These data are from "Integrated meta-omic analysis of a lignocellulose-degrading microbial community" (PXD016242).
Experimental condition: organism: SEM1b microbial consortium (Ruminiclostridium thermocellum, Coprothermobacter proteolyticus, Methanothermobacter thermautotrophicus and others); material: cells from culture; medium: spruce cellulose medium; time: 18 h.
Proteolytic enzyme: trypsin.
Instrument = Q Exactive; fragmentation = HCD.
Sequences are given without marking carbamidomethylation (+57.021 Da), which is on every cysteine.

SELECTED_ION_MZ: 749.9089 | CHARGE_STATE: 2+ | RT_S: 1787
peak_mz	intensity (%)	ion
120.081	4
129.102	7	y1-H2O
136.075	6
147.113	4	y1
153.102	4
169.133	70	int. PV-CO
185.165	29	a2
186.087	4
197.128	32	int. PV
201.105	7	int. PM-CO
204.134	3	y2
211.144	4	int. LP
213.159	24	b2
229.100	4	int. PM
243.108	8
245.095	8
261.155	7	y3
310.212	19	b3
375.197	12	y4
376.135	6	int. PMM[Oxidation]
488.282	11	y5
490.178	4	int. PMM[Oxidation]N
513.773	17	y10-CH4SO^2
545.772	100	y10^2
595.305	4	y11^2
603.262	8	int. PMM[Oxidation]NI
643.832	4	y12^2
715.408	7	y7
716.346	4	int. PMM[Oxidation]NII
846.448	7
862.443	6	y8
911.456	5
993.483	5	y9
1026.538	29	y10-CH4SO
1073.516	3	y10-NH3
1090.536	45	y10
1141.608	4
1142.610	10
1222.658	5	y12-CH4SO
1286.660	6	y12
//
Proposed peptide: VLPVPMM[Oxidation]NIINGGK
Assignment confidence: 50%
Also possible: VLPVPM[Oxidation]MNIINGGK (confidence 40%); VLPVPM[Oxidation]MNILNGGK (confidence 10%)
Precursor neutral mass: 1497.803 Da